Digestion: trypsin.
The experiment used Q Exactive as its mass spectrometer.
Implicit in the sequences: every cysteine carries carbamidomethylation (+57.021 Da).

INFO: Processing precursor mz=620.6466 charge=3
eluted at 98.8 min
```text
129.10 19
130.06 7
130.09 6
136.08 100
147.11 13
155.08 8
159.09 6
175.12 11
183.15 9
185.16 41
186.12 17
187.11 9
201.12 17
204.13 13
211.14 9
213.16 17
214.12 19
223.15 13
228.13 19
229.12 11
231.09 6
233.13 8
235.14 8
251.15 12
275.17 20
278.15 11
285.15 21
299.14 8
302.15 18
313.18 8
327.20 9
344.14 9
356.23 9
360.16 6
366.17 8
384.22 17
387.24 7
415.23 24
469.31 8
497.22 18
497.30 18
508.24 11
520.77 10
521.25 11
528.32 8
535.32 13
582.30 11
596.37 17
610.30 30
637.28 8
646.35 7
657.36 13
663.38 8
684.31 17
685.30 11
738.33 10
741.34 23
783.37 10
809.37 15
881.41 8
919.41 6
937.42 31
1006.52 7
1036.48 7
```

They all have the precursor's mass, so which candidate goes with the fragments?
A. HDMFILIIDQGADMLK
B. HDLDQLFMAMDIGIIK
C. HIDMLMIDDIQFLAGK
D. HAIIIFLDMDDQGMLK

Final answer: C, HIDMLMIDDIQFLAGK.

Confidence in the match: 99%
Peak labels: y1-H2O+ 129.10; y1-NH3+ 130.09; y1+ 147.11; y2-H2O+ 186.12; y2-NH3+ 187.11; y2+ 204.13; a2+ 223.15; b2+ 251.15; y3+ 275.17; internal IDD 344.14; internal IDM 360.16; b3+ 366.17; b4+ 497.22; y5+ 535.32; a5+ 582.30; b5+ 610.30; y6-NH3+ 646.35; y6+ 663.38; b6+ 741.34; y9+ 1006.52
Likely also present: IVGGVAVINVGAATETEMK, 3+, precursor 620.33. Ions: b2+ 213.16; y2+ 278.15; b4+ 327.20; b6+ 497.30; y4+ 508.24; b7+ 596.37; y5+ 637.28; y6+ 738.33; y7+ 809.37; y9+ 937.42